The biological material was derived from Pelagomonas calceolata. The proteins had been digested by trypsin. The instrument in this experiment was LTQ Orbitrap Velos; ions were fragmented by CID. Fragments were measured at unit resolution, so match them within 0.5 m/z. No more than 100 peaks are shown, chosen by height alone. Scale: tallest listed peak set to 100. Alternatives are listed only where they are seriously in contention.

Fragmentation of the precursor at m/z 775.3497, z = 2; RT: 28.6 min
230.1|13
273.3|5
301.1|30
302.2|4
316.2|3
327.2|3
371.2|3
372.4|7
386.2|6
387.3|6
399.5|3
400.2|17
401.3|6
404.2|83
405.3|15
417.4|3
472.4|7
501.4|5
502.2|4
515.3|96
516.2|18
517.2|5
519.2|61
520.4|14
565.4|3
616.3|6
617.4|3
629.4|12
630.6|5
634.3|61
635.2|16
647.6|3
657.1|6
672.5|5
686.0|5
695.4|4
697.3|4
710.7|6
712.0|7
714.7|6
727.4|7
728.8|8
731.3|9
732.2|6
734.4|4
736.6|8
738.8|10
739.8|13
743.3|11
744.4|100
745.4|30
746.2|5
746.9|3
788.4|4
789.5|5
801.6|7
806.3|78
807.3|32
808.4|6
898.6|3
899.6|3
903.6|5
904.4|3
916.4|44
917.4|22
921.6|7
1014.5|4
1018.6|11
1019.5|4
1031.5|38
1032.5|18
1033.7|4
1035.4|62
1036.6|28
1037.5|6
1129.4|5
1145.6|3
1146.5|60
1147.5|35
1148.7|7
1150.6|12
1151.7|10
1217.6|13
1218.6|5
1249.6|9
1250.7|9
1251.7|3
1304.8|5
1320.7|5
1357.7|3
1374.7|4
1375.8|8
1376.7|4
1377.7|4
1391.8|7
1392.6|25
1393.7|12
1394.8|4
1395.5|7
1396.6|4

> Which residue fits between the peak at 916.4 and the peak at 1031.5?
Peak-to-peak difference 115.1; matches aspartate (D), residue mass 115.0.

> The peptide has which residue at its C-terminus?
Arginine [R].

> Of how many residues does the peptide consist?
The peptide has 13 residues.

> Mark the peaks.
- a1, 273.3
- b1, 301.1
- y3-NH3, 316.2
- y4-H2O, 386.2
- b2, 400.2
- b2+i, 401.3
- y4, 404.2
- y4+i, 405.3
- y5-NH3, 502.2
- b3, 515.3
- b3+i, 516.2
- y5, 519.2
- y5+i, 520.4
- b4, 629.4
- b4+i, 630.6
- y6, 634.3
- y6+i, 635.2
- b5-NH3, 727.4
- y7-H2O, 731.3
- b5, 744.4
- b5+i, 745.4
- y8-H2O, 788.4
- y8, 806.3
- y8+i, 807.3
- b7, 916.4
- b7+i, 917.4
- b8, 1031.5
- b8+i, 1032.5
- y10, 1035.4
- y10+i, 1036.6
- b9-NH3, 1129.4
- b9, 1146.5
- b9+i, 1147.5
- y11, 1150.6
- y11+i, 1151.7
- b10, 1217.6
- b10+i, 1218.6
- y12, 1249.6

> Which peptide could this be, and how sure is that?
[TMT6plex]-AVDNDGDDDASAR
Probability: 0.99